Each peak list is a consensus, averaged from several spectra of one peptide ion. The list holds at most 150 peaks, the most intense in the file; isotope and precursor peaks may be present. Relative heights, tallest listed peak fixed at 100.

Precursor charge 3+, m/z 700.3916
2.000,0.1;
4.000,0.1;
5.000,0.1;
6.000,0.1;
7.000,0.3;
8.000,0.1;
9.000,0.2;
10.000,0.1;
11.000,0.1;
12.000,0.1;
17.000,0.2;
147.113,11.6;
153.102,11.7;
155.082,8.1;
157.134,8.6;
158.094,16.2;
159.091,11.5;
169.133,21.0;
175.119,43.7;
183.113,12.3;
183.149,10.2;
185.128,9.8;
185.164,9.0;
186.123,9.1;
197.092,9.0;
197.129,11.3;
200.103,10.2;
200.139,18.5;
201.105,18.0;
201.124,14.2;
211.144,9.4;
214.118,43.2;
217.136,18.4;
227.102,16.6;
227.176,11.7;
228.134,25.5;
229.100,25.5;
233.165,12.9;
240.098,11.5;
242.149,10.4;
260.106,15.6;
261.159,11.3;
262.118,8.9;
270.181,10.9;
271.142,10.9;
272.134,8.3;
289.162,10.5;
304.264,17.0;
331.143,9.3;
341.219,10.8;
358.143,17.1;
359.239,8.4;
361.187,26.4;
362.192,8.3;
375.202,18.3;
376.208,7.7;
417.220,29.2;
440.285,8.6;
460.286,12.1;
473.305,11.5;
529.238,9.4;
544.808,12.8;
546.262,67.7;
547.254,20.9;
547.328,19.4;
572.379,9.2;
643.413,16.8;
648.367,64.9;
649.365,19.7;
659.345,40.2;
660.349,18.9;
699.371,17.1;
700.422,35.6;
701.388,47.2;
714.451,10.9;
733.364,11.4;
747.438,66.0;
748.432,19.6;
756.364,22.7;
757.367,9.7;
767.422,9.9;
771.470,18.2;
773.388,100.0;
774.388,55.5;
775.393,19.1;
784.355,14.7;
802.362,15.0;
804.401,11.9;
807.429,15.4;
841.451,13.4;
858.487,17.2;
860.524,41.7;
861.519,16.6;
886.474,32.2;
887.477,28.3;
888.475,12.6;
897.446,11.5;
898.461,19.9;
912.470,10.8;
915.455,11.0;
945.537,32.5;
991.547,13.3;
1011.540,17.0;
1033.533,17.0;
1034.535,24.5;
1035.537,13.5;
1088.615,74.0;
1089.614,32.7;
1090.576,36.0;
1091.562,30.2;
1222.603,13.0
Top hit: VAVGLTPEMLPMIVTSTLAR (99%)
Modifications: none | Calculated mass: 2098.1530 Da | Matched intensity: 32% | Bonds covered: 13 of 19 | Order not shown by the fragments: V1-V3, G4-L5, T6-E8, L18-A19
Ions assigned: 175.119 -> y1; 359.239 -> y3; 460.286 -> y4; 547.328 -> y5; 648.367 -> y6; 747.438 -> y7; 860.524 -> y8; 991.547 -> y9; 1088.615 -> y10; 544.808 -> y10++; 270.181 -> b3; 440.285 -> b5; 767.422 -> b8; 898.461 -> b9; 1011.540 -> b10; 158.094 -> y1-NH3; 153.102 -> b2-H2O; 1090.576 -> b11-H2O; 228.134 -> AVG internal; 341.219 -> AVGL internal; 358.143 -> PEM internal; 649.365 -> y6 iso1; 748.432 -> y7 iso1; 861.519 -> y8 iso1; 1089.614 -> y10 iso1; 1091.562 -> b11-H2O iso1

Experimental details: Derived from Escherichia coli. The technique used to fragment the peptides was HCD.